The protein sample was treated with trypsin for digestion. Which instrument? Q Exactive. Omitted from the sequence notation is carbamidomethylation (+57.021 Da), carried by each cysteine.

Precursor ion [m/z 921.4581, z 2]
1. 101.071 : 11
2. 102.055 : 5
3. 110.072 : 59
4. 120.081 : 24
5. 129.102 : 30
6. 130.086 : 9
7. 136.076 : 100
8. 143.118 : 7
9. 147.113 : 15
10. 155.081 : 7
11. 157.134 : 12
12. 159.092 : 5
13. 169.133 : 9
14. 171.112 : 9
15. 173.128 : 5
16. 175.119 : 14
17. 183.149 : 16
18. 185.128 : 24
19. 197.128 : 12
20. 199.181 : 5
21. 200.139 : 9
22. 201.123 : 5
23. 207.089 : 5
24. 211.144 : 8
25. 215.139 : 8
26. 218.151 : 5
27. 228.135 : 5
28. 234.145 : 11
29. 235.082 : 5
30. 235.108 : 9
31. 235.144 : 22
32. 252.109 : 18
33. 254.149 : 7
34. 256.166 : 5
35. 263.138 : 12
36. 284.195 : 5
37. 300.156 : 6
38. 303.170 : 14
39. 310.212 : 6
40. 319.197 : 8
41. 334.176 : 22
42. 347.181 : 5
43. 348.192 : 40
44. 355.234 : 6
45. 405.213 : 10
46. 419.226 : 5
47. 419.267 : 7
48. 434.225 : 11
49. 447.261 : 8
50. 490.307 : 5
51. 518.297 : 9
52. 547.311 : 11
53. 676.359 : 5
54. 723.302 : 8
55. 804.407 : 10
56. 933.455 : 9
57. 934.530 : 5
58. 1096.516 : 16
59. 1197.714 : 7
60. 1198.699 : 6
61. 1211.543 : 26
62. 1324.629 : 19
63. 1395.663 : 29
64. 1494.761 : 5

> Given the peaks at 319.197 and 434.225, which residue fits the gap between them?
Difference 115.028, in line with aspartate (D) (residue mass 115.027).

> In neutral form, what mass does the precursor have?
Using (m/z − 1.00728) × 2, the mass is 1840.902 Da.

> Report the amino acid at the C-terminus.
K, lysine.

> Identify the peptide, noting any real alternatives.
LAYVALDYEQELDTAK
Confidence: 0.99

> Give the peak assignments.
101.071 Q immonium | 102.055 E immonium | 129.102 y1-H2O | 130.086 y1-NH3 | 136.076 Y immonium | 143.118 internal-VA-CO | 147.113 y1 | 157.134 a2 | 171.112 internal-VA | 185.128 b2 | 200.139 y2-H2O | 201.123 y2-NH3 | 218.151 y2 | 235.108 internal-AY | 235.144 internal-YV-CO | 263.138 internal-YV | 284.195 internal-VAL | 300.156 internal-ALD | 319.197 y3 | 334.176 internal-AYV | 348.192 b3 | 405.213 internal-AYVA | 419.267 a4 | 434.225 y4 | 447.261 b4 | 490.307 a5 | 518.297 b5 | 547.311 y5 | 804.407 y7 | 933.455 y8 | 1096.516 y9 | 1211.543 y10 | 1324.629 y11 | 1395.663 y12